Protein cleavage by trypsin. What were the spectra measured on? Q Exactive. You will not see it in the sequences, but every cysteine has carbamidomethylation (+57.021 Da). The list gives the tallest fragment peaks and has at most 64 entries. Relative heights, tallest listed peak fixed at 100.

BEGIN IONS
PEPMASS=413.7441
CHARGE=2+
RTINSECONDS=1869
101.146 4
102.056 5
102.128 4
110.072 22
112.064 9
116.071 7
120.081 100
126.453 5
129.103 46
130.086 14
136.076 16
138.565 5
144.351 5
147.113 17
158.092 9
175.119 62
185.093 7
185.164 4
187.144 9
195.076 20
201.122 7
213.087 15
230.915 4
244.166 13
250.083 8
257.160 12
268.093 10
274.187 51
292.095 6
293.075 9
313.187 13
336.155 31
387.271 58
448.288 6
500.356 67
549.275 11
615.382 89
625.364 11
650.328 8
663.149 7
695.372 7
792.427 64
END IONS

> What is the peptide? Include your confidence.
NPDILVR 98%

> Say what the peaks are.
mz,ion
175.119,y1
274.187,y2
387.271,y3
500.356,y4
615.382,y5
158.092,y1-NH3
257.160,y2-NH3
195.076,b2-NH3
185.093,int(PD-CO)
213.087,int(PD)

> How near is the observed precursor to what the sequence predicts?
Theoretical m/z 413.7427; mass error +3.4 ppm.